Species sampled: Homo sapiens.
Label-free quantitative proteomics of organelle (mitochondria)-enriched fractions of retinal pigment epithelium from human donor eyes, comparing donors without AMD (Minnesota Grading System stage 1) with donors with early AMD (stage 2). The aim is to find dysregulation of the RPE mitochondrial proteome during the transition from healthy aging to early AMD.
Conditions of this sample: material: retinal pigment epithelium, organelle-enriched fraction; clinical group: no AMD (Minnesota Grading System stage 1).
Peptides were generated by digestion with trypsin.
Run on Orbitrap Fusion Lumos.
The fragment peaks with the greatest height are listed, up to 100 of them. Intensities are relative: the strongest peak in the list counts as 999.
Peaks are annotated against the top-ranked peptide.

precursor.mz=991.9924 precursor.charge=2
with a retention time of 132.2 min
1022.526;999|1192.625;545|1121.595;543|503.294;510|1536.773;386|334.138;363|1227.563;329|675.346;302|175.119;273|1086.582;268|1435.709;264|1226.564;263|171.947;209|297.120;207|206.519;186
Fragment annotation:
175.119 → y1 +R
503.294 → y4 +SLQ
675.346 → y6 +GD
1022.526 → y9 +SFL
1121.595 → y10 +V
1192.625 → y11 +A
1435.709 → y13 +NE
1536.773 → y14 +T
334.138 → b3 +FGE
Best candidate: FGEITNEAVSFLGDSLQR (prob. 0.99)
PTMs: none | Formula: C87H135N23O30 | Precursor mass error: -2.2 ppm | Intensity explained: 74% | Backbone bonds with an ion: 9 of 17 | From protein: Protein furry homolog-like (FRYL, O94915) | Taxon: Homo sapiens | Observed mass: 1981.970 Da | Residues the ladder does not order: F1-E3, N6-E7, S10-L12, G13-D14, S15-Q17